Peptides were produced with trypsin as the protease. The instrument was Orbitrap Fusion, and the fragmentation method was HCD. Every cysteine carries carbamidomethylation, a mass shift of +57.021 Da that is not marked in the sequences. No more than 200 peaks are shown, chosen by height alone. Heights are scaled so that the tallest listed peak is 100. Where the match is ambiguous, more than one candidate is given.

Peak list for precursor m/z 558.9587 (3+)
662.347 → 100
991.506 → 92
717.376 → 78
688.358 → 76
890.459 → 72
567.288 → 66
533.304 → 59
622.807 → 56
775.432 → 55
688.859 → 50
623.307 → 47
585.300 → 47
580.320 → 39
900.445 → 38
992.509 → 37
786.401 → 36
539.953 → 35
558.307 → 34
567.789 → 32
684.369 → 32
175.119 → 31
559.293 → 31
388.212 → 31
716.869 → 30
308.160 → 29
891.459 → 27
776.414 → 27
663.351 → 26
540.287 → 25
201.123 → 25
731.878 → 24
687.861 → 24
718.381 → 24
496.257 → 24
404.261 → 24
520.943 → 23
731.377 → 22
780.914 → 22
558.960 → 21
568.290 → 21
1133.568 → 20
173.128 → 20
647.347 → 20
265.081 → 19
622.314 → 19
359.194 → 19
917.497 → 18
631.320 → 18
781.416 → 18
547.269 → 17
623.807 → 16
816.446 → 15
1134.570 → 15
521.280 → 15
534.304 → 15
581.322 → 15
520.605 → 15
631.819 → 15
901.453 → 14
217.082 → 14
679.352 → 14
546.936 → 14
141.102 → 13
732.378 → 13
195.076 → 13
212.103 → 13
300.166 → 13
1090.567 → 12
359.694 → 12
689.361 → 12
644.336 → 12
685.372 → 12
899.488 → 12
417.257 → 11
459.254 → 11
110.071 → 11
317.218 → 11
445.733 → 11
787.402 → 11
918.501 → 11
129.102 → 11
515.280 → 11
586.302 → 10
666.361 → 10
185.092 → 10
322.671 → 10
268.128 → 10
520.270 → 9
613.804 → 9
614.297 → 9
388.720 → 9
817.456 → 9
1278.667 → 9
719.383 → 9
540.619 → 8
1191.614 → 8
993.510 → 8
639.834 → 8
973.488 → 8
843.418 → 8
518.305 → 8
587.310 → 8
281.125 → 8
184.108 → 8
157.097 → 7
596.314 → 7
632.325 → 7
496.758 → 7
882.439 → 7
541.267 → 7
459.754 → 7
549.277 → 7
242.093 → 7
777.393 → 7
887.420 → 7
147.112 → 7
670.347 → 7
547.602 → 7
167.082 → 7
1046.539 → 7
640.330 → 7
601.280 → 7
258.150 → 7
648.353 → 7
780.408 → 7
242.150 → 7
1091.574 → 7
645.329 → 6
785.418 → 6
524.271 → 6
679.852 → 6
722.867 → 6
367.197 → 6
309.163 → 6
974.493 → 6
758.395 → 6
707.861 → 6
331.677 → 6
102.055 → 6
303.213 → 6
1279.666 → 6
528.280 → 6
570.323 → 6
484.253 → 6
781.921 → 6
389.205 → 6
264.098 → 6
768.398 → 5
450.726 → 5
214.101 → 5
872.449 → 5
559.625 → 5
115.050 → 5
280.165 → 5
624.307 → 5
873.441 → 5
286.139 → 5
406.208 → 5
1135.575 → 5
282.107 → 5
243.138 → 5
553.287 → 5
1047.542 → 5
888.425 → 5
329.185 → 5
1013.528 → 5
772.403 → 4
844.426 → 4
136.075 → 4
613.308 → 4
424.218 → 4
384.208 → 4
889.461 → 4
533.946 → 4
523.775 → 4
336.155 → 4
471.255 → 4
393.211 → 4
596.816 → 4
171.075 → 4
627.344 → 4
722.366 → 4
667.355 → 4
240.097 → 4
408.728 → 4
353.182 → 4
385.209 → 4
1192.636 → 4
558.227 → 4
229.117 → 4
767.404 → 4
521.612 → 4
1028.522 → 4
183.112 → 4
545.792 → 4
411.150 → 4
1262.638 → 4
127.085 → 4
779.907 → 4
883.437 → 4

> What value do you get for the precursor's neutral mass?
1673.854 Da. Working: subtract the proton mass 1.00728 from the m/z, then multiply by 3.

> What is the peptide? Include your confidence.
K(gg)GPSTVTDLEETKR
Confidence: 99%

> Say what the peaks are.
175.12 -> y1, 303.21 -> y2, 404.26 -> y3, 533.30 -> y4, 662.35 -> y5, 331.68 -> y5^2, 775.43 -> y6, 890.46 -> y7, 445.73 -> y7^2, 991.51 -> y8, 496.26 -> y8^2, 1090.57 -> y9, 545.79 -> y9^2, 1191.61 -> y10, 596.31 -> y10^2, 639.83 -> y11^2, 688.36 -> y12^2, 716.87 -> y13^2, 300.17 -> b2, 484.25 -> b4, 585.30 -> b5, 684.37 -> b6, 785.42 -> b7, 393.21 -> b7^2, 900.45 -> b8, 450.73 -> b8^2, 1013.53 -> b9, 258.15 -> y4-H2O^2, 644.34 -> y5-H2O, 322.67 -> y5-H2O^2, 872.45 -> y7-H2O, 973.49 -> y8-H2O, 631.32 -> y11-NH3^2, 679.35 -> y12-H2O^2, 707.86 -> y13-H2O^2, 567.29 -> b5-H2O, 666.36 -> b6-H2O, 767.40 -> b7-H2O, 384.21 -> b7-H2O^2, 882.44 -> b8-H2O, 553.29 -> precursor-NH3^3, 558.96 -> precursor^3, 157.10 -> int PS-CO, 167.08 -> int PS-H2O, 173.13 -> int TV-CO, 183.11 -> int TV-H2O, 185.09 -> int PS, 201.12 -> int TV, 217.08 -> int TD, 229.12 -> int DL, 268.13 -> int PST-H2O, 286.14 -> int PST, 359.19 -> int ETK, 385.21 -> int PSTV, 389.21 -> int STVT, 601.28 -> int PSTVTD, 102.06 -> immonium E, 496.76 -> y8^2+i, 534.30 -> y4+i, 559.29 -> precursor^3+i, 559.63 -> precursor^3+2i, 568.29 -> b5-H2O+i, 586.30 -> b5+i, 587.31 -> b5+2i, 596.82 -> y10^2+i, 631.82 -> y11-NH3^2+i, 632.33 -> y11-NH3^2+2i, 640.33 -> y11^2+i, 663.35 -> y5+i, 679.85 -> y12-H2O^2+i, 685.37 -> b6+i, 688.86 -> y12^2+i, 689.36 -> y12^2+2i, 883.44 -> b8-H2O+i, 891.46 -> y7+i, 901.45 -> b8+i, 974.49 -> y8-H2O+i, 992.51 -> y8+i, 993.51 -> y8+2i, 1091.57 -> y9+i

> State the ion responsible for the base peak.
The ion y5 accounts for m/z 662.347: the last 5 residues (EETKR), charge 1+.